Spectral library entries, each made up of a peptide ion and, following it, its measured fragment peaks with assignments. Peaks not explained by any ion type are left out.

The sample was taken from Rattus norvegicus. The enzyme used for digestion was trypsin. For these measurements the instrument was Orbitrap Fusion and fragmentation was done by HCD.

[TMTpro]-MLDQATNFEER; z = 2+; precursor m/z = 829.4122
120.081	34	imm(F)
158.092	21	y1-NH3
175.119	100	y1
287.135	14	y2-NH3
304.162	64	y2
305.214	51	intact tag
408.260	25	a1
436.255	49	b1
549.339	19	b2
664.366	50	b3
694.315	10	y5
792.425	14	b4
863.463	10	b5
977.441	15	y8-NH3
994.459	72	y8
995.462	83	y8 13C
Confidence: firm, 99%

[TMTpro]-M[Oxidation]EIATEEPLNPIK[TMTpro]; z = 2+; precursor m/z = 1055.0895
305.214	35	intact tag
325.187	12	int(PLN)
451.320	100	y1
452.249	14	b1
517.294	19	b2-CH4SO
564.403	5	y2
581.292	18	b2
630.378	18	b3-CH4SO
661.456	100	y3
666.382	8	a3
694.376	14	b3
701.415	21	b4-CH4SO
758.474	6	y4-NH3
765.412	10	b4
775.499	25	y4
802.463	8	b5-CH4SO
848.448	5	b5-H2O
866.458	5	b5
931.504	13	b6-CH4SO
985.635	22	y6
995.503	10	b6
996.507	10	b6 13C
1023.093	7	p-CH4SO 2+
1060.547	30	b7-CH4SO
1124.544	19	b7
1384.724	9	b10-CH4SO
1385.729	13	b10-CH4SO 13C
Confidence: firm, 99%

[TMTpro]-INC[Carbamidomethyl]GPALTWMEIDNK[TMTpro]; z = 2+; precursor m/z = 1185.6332
159.092	7	imm(W)
305.215	100	intact tag
390.304	62	a1
418.299	92	b1
451.320	80	y1
504.348	12	a2
532.342	48	b2
548.338	11	y2-NH3
565.364	90	y2
664.378	24	a3
680.390	51	y3
692.373	36	b3
749.394	40	b4
793.475	25	y4
846.450	6	b5
889.490	14	a6
904.509	8	y5-H2O
917.484	44	b6
922.519	31	y5
1002.573	13	a7
1030.567	36	b7
1035.546	6	y6-H2O
1053.557	22	y6
1131.615	20	b8
1177.115	9	p-NH3 2+
1239.637	23	y7
1317.696	6	b9
1340.684	16	y8
1448.731	7	b10
1805.886	7	b13
Confidence: good, 90%

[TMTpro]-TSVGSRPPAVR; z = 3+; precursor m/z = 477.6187
158.092	20	y1-NH3
175.119	100	y1
257.160	6	y2-NH3
270.169	7	y5 2+
305.215	24	intact tag
406.262	8	b1
442.277	19	y4
475.284	10	b2-H2O
493.294	25	b2
522.304	13	y5-NH3
539.330	57	y5
579.334	9	b9 2+
579.835	10	b9 2+ 13C
592.363	7	b3
649.384	7	b4
822.459	27	y8-NH3
1008.558	11	y10-NH3
1009.562	11	y10-NH3 13C
Confidence: firm, 99%

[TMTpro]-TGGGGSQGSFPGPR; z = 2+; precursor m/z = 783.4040
120.081	15	imm(F)
175.119	43	y1
255.145	34	y2-NH3
305.214	41	intact tag
312.166	27	y3-NH3
378.267	13	a1
406.262	44	b1
409.219	100	y4-NH3
426.246	74	y4
556.287	12	y5-NH3
573.314	14	y5
634.347	12	b5
660.346	11	y6
717.368	16	y7
721.380	12	b6
774.398	15	p-H2O 2+
849.439	11	b7
975.477	13	b9-H2O
993.491	28	b9
1112.563	13	a10
1140.559	17	b10
1160.544	46	y13
Confidence: firm, 99%